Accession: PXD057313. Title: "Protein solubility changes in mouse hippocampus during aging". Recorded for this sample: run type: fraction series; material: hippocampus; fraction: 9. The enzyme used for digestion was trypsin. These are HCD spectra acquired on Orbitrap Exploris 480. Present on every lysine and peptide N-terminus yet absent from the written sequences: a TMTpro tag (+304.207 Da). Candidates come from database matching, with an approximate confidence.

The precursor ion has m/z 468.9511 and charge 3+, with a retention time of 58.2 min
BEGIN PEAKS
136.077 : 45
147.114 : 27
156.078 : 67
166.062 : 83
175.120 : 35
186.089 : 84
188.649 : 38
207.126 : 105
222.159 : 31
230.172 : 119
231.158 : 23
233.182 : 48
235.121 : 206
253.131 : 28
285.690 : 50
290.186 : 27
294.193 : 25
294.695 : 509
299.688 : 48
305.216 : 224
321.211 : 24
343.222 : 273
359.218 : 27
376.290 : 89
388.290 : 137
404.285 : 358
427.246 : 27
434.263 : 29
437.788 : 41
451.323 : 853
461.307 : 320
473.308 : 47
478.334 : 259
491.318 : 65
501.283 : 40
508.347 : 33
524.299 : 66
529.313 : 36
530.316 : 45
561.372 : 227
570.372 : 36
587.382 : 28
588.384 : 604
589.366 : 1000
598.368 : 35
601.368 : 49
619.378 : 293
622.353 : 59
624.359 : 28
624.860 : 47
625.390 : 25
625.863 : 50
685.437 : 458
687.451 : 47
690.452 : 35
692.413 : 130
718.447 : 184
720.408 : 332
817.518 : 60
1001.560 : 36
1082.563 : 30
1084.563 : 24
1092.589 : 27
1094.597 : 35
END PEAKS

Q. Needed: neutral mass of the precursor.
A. That works out to 1403.831 Da: (m/z − 1.00728) × 3.

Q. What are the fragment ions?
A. 451.323 y(1) +K, 588.384 y(2) +H, 294.695 y(2)^2+, 685.437 y(3) +P, 343.222 y(3)^2+, 1001.560 y(6) +GQM, 501.283 y(6)^2+, 404.285 b(1) +V, 461.307 b(2) +G, 589.366 b(3) +Q, 720.408 b(4) +M, 570.372 y(2)-H2O, 376.290 a(1), 561.372 a(3), 692.413 a(4), 186.089 int. GQ, 207.126 int. PH-CO, 235.121 int. PH, 305.216 tag ion

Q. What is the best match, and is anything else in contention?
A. VGQMPHK
Conf.: 99%
Likely interfering peptide: VSQVVHK (3+), giving 491.318 b(2), 619.378 b(3), 687.451 y(3), 718.447 b(4), 817.518 b(5)